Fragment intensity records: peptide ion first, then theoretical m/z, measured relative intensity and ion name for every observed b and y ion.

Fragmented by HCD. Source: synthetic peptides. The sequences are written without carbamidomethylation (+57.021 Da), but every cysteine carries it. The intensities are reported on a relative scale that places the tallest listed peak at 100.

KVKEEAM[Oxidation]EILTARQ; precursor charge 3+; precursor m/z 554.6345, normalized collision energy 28
228.171:2 (b2)
238.135:2 (y4++)
294.677:5 (y5++)
303.178:3 (y2)
351.219:1 (y6++)
356.266:2 (b3)
374.215:13 (y3)
416.715:7 (b7++)
475.262:63 (y4)
481.237:35 (b8++)
485.308:1 (b4)
489.258:4 (y8++)
524.776:6 (y9++)
537.779:34 (b9++)
588.346:100 (y5)
594.321:10 (b10++)
614.351:2 (b5)
644.844:2 (b11++)
685.388:5 (b6)
701.430:16 (y6)
717.867:8 (y12++)
758.414:6 (b13++)
767.401:11 (y13++)
830.473:13 (y7)
832.423:3 (b7)
961.466:10 (b8)
1074.550:4 (b9)

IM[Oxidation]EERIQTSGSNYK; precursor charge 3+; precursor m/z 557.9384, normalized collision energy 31
147.113:23 (y1)
261.127:19 (b2)
310.176:14 (y2)
338.160:4 (b5++)
390.169:3 (b3)
394.702:1 (b6++)
424.219:4 (y3)
458.731:6 (b7++)
499.251:16 (y9++)
509.255:1 (b8++)
511.251:5 (y4)
568.273:12 (y5)
577.302:8 (y10++)
641.823:23 (y11++)
655.305:16 (y6)
675.313:6 (b5)
706.344:100 (y12++)
756.352:18 (y7)
763.351:3 (b13++)
779.862:69 (y13++)
788.397:4 (b6)
884.411:3 (y8)
916.456:4 (b7)
997.495:1 (y9)
1017.503:3 (b8)

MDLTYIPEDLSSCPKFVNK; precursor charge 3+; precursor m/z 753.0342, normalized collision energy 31
147.113:7 (y1)
247.075:32 (b2)
261.156:12 (y2)
360.159:8 (b3)
360.224:2 (y3)
461.206:5 (b4)
507.293:5 (y4)
533.771:1 (y9++)
590.313:3 (y10++)
624.270:5 (b5)
647.827:5 (y11++)
712.348:6 (y12++)
732.440:13 (y6)
737.354:2 (b6)
760.874:100 (y13++)
817.416:19 (y14++)
892.471:5 (y7)
898.948:5 (y15++)
949.472:4 (y16++)
979.503:9 (y8)
1066.535:15 (y9)
1179.619:5 (y10)
1294.646:7 (y11)
1423.689:2 (y12)
1520.741:16 (y13)

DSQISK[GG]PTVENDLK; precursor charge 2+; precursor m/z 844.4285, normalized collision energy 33
147.113:5 (y1)
203.066:5 (b2)
260.197:8 (y2)
331.125:28 (b3)
375.224:3 (y3)
444.209:14 (b4)
489.267:9 (y4)
531.241:4 (b5)
579.312:3 (y9++)
600.299:2 (b10++)
618.309:15 (y5)
622.828:1 (y10++)
679.370:1 (y11++)
717.378:7 (y6)
773.379:3 (b6)
818.425:5 (y7)
870.432:1 (b7)
915.478:100 (y8)
1157.616:11 (y9)
1244.648:29 (y10)
1357.732:6 (y11)

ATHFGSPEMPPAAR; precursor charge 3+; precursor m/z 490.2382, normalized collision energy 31
173.092:4 (b2)
175.119:9 (y1)
207.627:7 (y4++)
256.153:45 (y5++)
310.151:9 (b3)
317.193:2 (y3)
321.673:1 (y6++)
349.666:8 (b7++)
414.188:5 (b8++)
414.246:54 (y4)
457.219:8 (b4)
511.299:100 (y5)
514.241:4 (b5)
601.273:23 (b6)
642.339:14 (y6)
771.382:2 (y7)
827.368:44 (b8)
958.409:9 (b9)

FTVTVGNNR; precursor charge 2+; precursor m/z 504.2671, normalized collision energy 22
249.123:43 (b2)
289.162:2 (y2)
330.675:2 (y6++)
348.192:5 (b3)
380.209:22 (y7++)
403.205:6 (y3)
430.733:5 (y8++)
449.239:15 (b4)
460.226:77 (y4)
548.308:5 (b5)
559.295:43 (y5)
660.342:100 (y6)
759.411:77 (y7)
860.458:10 (y8)

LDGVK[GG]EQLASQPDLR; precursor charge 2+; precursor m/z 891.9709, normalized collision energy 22
175.119:10 (y1)
286.140:5 (b3)
288.203:41 (y2)
385.208:7 (b4)
500.283:100 (y4)
627.346:27 (b5)
628.341:31 (y5)
699.870:37 (y11++)
715.373:55 (y6)
756.389:20 (b6)
777.915:44 (y13++)
786.410:50 (y7)
835.429:31 (y14++)
884.447:22 (b7)
899.495:30 (y8)
997.531:31 (b8)
1027.553:24 (y9)
1068.568:36 (b9)
1155.600:11 (b10)
1156.596:56 (y10)
1283.659:52 (b11)
1398.734:12 (y11)
1495.739:12 (b13)

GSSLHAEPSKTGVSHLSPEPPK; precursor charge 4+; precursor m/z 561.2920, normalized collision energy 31
145.061:12 (b2)
147.113:40 (y1)
171.113:7 (y3++)
232.093:4 (b3)
244.166:26 (y2)
284.160:13 (y5++)
327.676:4 (y6++)
341.218:100 (y3)
345.177:4 (b4)
452.748:4 (y8++)
482.236:18 (b5)
492.579:24 (b15+++)
496.264:5 (y9++)
520.951:32 (y15+++)
530.274:15 (b16+++)
545.798:4 (y10++)
548.275:12 (b11++)
553.273:25 (b6)
559.285:32 (b17+++)
567.314:33 (y5)
574.309:17 (y11++)
587.644:9 (y17+++)
624.833:31 (y12++)
633.330:41 (y18+++)
634.650:34 (b19+++)
654.346:56 (y6)
667.001:3 (b20+++)
669.836:14 (b14++)
671.025:12 (y19+++)
682.315:38 (b7)
688.880:10 (y13++)
699.352:10 (b21+++)
700.036:15 (y20+++)
732.396:12 (y14++)
738.365:36 (b15++)
767.430:28 (y7)
779.368:10 (b8)
780.923:14 (y15++)
838.424:15 (b17++)
866.400:10 (b9)
951.471:8 (b19++)